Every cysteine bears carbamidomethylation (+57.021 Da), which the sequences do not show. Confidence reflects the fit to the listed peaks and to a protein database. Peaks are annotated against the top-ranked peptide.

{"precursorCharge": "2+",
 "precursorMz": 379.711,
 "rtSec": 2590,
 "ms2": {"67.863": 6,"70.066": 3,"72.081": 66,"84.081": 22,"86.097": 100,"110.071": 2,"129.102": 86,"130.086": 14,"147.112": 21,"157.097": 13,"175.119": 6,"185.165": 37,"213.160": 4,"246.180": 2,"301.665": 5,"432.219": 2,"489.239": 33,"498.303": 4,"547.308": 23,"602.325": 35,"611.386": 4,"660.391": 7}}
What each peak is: 72.081 = V immonium, 86.097 = L/I immonium, 129.102 = a2, 157.097 = b2, 175.119 = y1, 185.165 = int VL-CO, 213.160 = int VL, 301.665 = y5^2+, 432.219 = y3, 489.239 = y4, 602.325 = y5
Likeliest peptide: GVLGQER, 0.90
Mods: none
Calculated mass: 757.4083 Da
Explained intensity: 78%
Bond coverage: 4 of 6
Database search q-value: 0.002
Protein's organism: Pseudomonas putida
Precursor neutral mass: 757.407 Da

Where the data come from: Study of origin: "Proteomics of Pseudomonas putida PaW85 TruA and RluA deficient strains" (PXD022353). Origin (species): Pseudomonas putida KT2440. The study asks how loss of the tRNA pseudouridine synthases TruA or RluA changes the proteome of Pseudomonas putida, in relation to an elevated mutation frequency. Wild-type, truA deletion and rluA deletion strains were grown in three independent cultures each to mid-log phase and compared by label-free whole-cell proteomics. Sample conditions: strain: PaW85 (KT2440 isogenic); material: whole cells; genotype: wild type; medium: M9 glucose + casamino acids; time: mid-log phase. Digestion protease: trypsin. The measurements were made on LTQ Orbitrap XL.